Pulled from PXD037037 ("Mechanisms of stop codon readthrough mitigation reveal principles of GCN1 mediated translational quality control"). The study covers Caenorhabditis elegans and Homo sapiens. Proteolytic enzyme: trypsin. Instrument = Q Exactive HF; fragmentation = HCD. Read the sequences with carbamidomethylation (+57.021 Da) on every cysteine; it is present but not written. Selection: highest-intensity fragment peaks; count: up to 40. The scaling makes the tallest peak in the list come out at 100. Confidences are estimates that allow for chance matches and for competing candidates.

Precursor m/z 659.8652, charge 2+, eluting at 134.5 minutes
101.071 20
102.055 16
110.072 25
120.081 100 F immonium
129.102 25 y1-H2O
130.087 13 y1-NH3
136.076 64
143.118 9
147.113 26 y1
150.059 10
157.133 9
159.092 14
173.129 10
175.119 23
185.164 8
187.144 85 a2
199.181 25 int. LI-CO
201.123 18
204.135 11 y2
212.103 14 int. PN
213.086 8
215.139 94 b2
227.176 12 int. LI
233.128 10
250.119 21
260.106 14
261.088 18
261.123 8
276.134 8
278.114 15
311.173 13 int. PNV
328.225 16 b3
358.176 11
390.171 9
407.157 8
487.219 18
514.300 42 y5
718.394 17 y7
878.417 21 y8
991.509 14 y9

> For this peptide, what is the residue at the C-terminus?
Lysine (K)

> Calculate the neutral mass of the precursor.
1317.716 Da [(m/z − 1.00728) × 2].

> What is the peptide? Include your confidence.
1. TLILCGFPNVGK: 99%